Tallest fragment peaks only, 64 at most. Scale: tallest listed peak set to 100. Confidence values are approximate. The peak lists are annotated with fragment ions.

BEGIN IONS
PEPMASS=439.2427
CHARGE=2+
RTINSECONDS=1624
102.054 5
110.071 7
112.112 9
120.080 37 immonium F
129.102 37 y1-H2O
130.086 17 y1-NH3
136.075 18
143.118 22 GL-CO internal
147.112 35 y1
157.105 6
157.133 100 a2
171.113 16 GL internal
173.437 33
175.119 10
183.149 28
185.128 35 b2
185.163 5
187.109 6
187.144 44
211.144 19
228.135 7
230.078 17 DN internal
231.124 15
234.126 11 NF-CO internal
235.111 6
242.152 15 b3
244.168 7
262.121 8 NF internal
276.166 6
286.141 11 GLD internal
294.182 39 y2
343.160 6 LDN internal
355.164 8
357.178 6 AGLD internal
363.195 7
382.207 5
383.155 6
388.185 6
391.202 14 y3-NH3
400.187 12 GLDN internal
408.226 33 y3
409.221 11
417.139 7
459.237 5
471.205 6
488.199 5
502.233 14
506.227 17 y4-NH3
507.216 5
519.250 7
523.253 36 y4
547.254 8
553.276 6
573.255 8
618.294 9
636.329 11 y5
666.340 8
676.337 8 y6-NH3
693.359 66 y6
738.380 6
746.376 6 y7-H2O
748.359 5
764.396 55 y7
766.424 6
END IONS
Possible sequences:
1) LAGLDNFK [99%]
Mods: none; Molecular formula: C40H64N10O12; Theoretical neutral mass: 876.4705 Da; Intensity explained: 64%; Backbone bonds with an ion: 7 of 7; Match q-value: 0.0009; Protein: Autotransporter beta-domain protein (HMPREF0397_2106, D5RFX1); Position in protein: 105-112; Measured neutral mass: 876.471 Da; Order not shown by the fragments: none

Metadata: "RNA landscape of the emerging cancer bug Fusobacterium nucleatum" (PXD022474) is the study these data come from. The sample comes from Fusobacterium nucleatum subsp. nucleatum ATCC 23726. Proteolysis was carried out with trypsin. Recorded with HCD fragmentation (instrument: Orbitrap Fusion).